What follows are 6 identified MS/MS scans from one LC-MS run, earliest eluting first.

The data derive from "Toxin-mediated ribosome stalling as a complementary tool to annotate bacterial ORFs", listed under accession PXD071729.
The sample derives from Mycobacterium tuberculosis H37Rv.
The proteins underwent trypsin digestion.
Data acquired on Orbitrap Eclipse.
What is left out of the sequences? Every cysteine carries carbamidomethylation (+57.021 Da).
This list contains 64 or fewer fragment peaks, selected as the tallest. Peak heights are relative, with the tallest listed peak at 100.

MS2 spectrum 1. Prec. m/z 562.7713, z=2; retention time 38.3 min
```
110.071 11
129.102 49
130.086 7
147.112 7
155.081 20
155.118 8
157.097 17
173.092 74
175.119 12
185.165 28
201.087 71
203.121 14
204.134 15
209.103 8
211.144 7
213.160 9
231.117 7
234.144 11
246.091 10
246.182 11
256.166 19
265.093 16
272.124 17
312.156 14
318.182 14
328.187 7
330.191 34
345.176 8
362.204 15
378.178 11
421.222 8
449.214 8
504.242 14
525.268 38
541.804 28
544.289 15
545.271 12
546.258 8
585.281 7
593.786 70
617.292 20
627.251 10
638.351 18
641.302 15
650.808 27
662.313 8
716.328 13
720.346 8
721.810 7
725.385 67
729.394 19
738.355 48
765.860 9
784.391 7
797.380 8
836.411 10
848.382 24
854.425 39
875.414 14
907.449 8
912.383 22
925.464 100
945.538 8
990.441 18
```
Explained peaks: 129.10 = y1-H2O, 185.17 = a2, 848.38 = y8-CH4SO, 912.38 = y8, 627.25 = y5, 213.16 = b2, 345.18 = y3-CH4SO, 662.31 = y6-CH4SO, 130.09 = y1-NH3, 147.11 = y1, 328.19 = b3
Suggested sequence: LVDAVAM[+15.9949]M[+15.9949]DK, probability 90%
Apparently also in the isolation window: GVVMNPVDHPHGGGEGK [z=3] - 157.10 = b2, 204.13 = y2, 256.17 = b3, 504.24 = y6, 641.30 = y7, 738.36 = y8, 875.41 = y9, 990.44 = y10

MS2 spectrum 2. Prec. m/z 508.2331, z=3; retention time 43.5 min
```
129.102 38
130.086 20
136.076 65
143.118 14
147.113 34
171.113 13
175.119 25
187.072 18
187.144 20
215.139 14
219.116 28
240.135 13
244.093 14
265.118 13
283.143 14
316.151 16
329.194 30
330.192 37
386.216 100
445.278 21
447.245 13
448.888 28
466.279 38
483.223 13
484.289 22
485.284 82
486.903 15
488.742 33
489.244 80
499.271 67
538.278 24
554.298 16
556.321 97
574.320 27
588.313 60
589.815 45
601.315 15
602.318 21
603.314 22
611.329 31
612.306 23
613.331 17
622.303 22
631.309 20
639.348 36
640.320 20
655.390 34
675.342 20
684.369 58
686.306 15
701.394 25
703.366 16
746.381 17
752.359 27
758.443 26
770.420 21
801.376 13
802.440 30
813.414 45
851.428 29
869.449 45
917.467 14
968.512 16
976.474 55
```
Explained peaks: 136.08 = Imm-Y, 684.37 = y6, 976.47 = y8, 813.41 = y7, 466.28 = y4-H2O, 129.10 = y1-H2O, 147.11 = y1, 488.74 = y8++, 538.28 = y9++, 622.30 = y11-H2O++, 484.29 = y4, 631.31 = y11++, 130.09 = y1-NH3, 613.33 = y5, 486.90 = parent-CH4SO+++, 483.22 = b6-CH4SO
Suggested sequence: GGM[+15.9949]GEVYEAEHTVK, probability 99%

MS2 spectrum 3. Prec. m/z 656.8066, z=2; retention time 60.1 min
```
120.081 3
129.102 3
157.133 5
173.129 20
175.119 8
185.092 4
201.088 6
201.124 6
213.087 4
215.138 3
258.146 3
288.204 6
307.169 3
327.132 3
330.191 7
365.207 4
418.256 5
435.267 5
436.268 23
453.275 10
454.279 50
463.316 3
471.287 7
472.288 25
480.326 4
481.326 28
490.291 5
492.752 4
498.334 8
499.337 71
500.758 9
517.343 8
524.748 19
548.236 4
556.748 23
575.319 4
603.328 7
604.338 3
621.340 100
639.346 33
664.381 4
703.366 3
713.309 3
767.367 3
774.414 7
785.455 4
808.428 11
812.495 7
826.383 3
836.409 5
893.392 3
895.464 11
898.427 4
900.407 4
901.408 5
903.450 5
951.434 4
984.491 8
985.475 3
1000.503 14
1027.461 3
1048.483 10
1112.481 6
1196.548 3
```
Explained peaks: 556.75 = y9++, 173.13 = a2, 524.75 = y9-CH4SO++, 1048.48 = y9-CH4SO, 175.12 = y1, 1112.48 = y9, 201.12 = b2, 435.27 = y3, 836.41 = y7-CH4SO, 951.43 = y8-CH4SO, 900.41 = y7, 548.24 = y9-NH3++, 120.08 = Imm-F
Suggested sequence: TVPDNM[+15.9949]GM[+15.9949]LFR, probability 90%

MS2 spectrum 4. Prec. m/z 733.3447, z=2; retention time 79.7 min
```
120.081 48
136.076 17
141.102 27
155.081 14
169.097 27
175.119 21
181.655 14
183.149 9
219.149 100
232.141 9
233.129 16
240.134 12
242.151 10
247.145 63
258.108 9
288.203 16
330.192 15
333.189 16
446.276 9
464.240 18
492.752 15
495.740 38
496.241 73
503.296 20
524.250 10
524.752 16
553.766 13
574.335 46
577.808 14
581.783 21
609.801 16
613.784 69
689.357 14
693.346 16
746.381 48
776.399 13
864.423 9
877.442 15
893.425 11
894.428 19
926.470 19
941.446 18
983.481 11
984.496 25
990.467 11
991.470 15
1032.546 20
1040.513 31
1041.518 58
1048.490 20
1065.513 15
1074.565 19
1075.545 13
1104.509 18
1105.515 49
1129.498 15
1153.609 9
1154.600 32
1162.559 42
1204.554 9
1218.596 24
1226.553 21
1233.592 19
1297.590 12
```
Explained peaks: 613.78 = y10++, 120.08 = Imm-F, 1162.56 = y10-CH4SO, 141.10 = a2, 169.10 = b2, 1226.55 = y10, 175.12 = y1, 581.78 = y10-CH4SO++, 1233.59 = y11-CH4SO, 941.45 = y7, 288.20 = y2, 1129.50 = y9, 877.44 = y7-CH4SO, 776.40 = y6-CH4SO, 240.13 = b3, 1297.59 = y11
Suggested sequence: APAPGMTM[+15.9949]FEEIR, probability 95%
Apparently also in the isolation window: FVLGGPM[+15.9949]GDAGLTGR [z=2] - 232.14 = y2, 247.15 = b2, 333.19 = y3, 446.28 = y4, 503.30 = y5, 574.34 = y6, 689.36 = y7, 746.38 = y8, 990.47 = y10, 1104.51 = y12

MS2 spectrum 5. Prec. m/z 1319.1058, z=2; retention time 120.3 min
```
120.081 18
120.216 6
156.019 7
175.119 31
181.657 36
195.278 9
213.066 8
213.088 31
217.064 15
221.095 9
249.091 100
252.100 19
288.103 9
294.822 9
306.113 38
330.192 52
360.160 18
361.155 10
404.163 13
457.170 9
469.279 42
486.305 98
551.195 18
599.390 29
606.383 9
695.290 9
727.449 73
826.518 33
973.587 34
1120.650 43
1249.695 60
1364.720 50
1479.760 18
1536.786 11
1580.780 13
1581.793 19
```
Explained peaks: 249.09 = b2, 486.31 = y4, 727.45 = y7, 1249.70 = y11, 1364.72 = y12, 1120.65 = y10, 469.28 = y4-NH3, 306.11 = b3, 973.59 = y9, 826.52 = y8, 175.12 = y1, 213.09 = int(PD), 599.39 = y5, 1581.79 = y14 M+1, 1479.76 = y13, 120.08 = Imm-F, 551.20 = b5, 404.16 = int(TGMN), 1580.78 = y14, 221.10 = a2, 288.10 = b3-H2O
Suggested sequence: M[+15.9949]TGMNPDFFTDDEFFVGALPTLR, probability 95%

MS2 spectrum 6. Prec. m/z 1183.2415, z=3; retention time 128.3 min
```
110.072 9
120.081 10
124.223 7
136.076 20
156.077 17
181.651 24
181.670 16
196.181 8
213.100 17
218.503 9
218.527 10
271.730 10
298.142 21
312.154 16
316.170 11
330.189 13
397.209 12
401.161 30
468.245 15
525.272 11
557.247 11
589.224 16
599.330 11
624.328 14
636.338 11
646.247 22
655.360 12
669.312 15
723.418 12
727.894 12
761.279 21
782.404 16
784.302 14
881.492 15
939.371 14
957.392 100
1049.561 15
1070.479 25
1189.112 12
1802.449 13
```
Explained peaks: 957.39 = y10, 401.16 = y4, 1070.48 = y11, 646.25 = y7, 761.28 = y8, 298.14 = int(PAE), 136.08 = Imm-Y, 156.08 = y1, 213.10 = y2, 589.22 = y6, 782.40 = b9, 312.15 = int(PVD), 1049.56 = b12-H2O, 468.25 = int(PAEVA), 939.37 = y10-H2O, 397.21 = int(PAEV), 525.27 = int(PAEVAG), 636.34 = b7-H2O, 120.08 = Imm-F, 110.07 = Imm-H
Suggested sequence: VGTPAEVAGVVSFLASEDASYISGAVIPVDGGMGMGH, probability 90%